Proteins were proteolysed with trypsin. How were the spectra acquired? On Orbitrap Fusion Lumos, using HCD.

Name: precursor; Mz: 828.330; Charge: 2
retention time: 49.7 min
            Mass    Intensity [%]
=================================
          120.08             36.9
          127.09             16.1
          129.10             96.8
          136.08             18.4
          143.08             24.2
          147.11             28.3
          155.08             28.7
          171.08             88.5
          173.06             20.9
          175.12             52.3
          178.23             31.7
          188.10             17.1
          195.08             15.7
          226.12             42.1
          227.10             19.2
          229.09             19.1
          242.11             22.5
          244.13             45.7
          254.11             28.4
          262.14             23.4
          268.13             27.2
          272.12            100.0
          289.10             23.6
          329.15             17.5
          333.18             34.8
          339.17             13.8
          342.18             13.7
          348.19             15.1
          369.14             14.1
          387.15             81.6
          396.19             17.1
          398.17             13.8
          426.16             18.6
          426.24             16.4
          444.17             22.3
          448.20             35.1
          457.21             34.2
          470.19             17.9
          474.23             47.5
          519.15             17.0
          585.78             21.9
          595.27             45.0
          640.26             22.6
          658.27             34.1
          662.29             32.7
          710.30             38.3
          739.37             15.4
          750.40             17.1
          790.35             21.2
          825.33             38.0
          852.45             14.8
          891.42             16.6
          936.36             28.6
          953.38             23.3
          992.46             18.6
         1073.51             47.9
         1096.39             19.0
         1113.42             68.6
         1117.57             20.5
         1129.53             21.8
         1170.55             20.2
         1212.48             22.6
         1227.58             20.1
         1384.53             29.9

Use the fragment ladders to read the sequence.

With a charge of 2+, the precursor at m/z 828.330 amounts to 1654.645 Da as a neutral molecule.

y series, reading in from the C-terminus, initial value water plus a proton (19.018):
y1 147.11: +128.09 = K
y2 262.14: +115.03 = D
y3 333.18: +71.04 = A
y4 448.20: +115.02 = D
y5 595.27: +147.07 = F
y6 710.30: +115.03 = D
y7 825.33: +115.03 = D
y8 953.38: +128.05 = Q
y9 1113.42: +160.04 = C(+57.02)
y10 1212.48: +99.06 = V
y12 1384.53: +172.05 = a mass that would fit D + G
Taking the last y ion from MH+ leaves 271.12 = a mass that would fit D + R

b series from the N-terminal end, starting value H+ (1.007):
b2 173.06: +172.05 = a mass that would fit D + G
b3 272.12: +99.06 = V
b4 329.15: +57.03 = G
b5 444.17: +115.02 = D

The steps fix <172.05>VGDVC[+57.0215]QDDFDADK, where a mass stands for residues that they leave open.

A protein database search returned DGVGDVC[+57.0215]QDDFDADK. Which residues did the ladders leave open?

DG accounts for the 172.05 gap (calc. 172.048).
Total: 1654.642 Da calculated, 1654.645 Da from the precursor.

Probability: 0.99
Assignments: immonium F at 120.08, y1-H2O at 129.10, y1 at 147.11, b2 at 173.06, a3 at 244.13, b3-H2O at 254.11, y2 at 262.14, b3 at 272.12, b4 at 329.15, y3 at 333.18, b5-H2O at 426.16, b5 at 444.17, y4 at 448.20, C[+57.0215]QDD internal at 519.15, y5 at 595.27, y6 at 710.30, y7 at 825.33, y8-NH3 at 936.36, y8 at 953.38, y9-NH3 at 1096.39, y9 at 1113.42, y10 at 1212.48, y12 at 1384.53